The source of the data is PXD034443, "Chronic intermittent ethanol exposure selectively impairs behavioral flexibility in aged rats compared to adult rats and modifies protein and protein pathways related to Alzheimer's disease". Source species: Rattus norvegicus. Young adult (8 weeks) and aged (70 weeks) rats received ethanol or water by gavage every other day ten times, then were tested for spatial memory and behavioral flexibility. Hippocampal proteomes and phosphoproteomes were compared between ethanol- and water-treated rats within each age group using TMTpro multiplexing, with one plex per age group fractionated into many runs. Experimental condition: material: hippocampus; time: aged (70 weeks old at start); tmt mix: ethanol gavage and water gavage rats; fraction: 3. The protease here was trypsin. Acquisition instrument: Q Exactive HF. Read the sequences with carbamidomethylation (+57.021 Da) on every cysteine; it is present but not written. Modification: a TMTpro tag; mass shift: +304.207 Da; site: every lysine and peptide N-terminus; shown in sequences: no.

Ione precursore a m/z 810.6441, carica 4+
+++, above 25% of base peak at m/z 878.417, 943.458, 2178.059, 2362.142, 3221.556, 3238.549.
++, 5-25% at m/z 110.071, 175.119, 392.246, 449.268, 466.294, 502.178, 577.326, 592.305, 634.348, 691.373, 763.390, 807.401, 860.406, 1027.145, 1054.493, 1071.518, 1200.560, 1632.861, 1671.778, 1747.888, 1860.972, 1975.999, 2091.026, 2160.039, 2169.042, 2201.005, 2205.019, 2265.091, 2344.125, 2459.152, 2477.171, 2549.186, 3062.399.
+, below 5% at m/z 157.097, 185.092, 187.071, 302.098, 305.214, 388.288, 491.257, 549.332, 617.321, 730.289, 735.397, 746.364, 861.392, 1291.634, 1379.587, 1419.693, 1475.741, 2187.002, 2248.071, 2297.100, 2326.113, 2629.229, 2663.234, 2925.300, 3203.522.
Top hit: SGQGEDPSSDDLDKEQHDVTNTTR 0.99
Theoretical neutral mass: 3238.5471 Da | Mass error: +0.1 ppm | Explained intensity: 81% | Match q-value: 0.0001 | Observed mass: 3238.547 Da | Residues the ladder does not order: H17-D18, N21-T23
Ions assigned: imm. H = 110.071 | internal PS-CO = 157.097 | y1 = 175.119 | internal PS = 185.092 | internal GE = 187.071 | internal GED = 302.098 | cleaved tag = 305.214 | b1 = 392.246 | b2 = 449.268 | y4 = 491.257 | internal PSSDD = 502.178 | a3 = 549.332 | b3 = 577.326 | y5 = 592.305 | b4-NH3 = 617.321 | b4 = 634.348 | y6 = 691.373 | a5 = 735.397 | b5-NH3 = 746.364 | b5 = 763.390 | b6-H2O = 860.406 | b6-NH3 = 861.392 | b6 = 878.417 | y8 = 943.458 | y9-NH3 = 1054.493 | y9 = 1071.518 | y10 = 1200.560 | b11 = 1379.587 | y11 = 1632.861 | y12 = 1747.888 | y13 = 1860.972 | y14 = 1975.999 | y15 = 2091.026 | y16-H2O = 2160.039 | b15 = 2169.042 | y16 = 2178.059 | y17-NH3 = 2248.071 | y17 = 2265.091 | b16 = 2297.100 | y18-H2O = 2344.125 | y18 = 2362.142 | y19-H2O = 2459.152 | y19 = 2477.171 | b18 = 2549.186 | y21 = 2663.234